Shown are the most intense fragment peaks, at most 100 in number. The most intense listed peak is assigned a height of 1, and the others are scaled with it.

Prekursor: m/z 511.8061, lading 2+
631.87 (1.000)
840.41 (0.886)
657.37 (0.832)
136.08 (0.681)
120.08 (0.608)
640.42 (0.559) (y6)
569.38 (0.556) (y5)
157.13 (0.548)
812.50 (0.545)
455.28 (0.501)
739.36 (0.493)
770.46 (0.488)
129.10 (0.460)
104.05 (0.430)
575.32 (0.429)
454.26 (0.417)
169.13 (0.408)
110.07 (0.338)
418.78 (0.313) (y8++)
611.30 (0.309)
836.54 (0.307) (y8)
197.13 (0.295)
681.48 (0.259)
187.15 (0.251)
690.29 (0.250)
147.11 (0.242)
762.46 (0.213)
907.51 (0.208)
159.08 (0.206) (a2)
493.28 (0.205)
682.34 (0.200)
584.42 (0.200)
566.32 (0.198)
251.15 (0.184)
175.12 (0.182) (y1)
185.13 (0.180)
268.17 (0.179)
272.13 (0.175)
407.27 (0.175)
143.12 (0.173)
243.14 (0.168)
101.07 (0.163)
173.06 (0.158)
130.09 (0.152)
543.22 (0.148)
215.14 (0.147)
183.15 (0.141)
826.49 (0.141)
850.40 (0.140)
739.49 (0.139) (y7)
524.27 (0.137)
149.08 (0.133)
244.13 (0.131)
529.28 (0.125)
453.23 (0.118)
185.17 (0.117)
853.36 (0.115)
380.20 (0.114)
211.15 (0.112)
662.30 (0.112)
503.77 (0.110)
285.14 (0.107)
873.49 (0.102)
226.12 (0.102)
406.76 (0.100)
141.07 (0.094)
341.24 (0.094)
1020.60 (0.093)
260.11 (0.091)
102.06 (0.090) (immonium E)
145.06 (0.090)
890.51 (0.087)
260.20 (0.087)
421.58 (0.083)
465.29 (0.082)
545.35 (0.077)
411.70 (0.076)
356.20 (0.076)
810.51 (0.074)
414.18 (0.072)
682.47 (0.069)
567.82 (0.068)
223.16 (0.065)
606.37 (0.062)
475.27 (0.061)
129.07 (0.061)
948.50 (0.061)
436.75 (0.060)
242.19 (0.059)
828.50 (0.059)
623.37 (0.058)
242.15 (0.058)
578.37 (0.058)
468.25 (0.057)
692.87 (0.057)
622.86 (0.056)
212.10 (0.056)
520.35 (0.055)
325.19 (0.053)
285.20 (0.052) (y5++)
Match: GEPVAPLLAR 90%
PTMs: none; Molecular formula: C46H79N13O13; Calculated monoisotopic mass: 1021.5920 Da; Share of listed intensity explained: 12%; Bond coverage: 5 of 9; From protein: Polya polymerase (C3Y92_10580, A0A4P6HM11); Residues: 886-895; Residues whose order the peaks leave open: G1-E2, P6-A9
Likely interfering peptide: HFEEFYPPVIKK, 3+, precursor 511.94. Ions: y1 = 147.11, b2 = 285.14, b3 = 414.18, b4 = 543.22, y5 = 584.42, b5 = 690.29, b6 = 853.36

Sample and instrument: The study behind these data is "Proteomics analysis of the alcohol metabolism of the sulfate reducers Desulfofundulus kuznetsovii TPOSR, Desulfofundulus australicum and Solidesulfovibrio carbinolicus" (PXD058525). Enzymatic digestion was performed using trypsin. Precursors were fragmented using HCD; instrument: Orbitrap Exploris 480.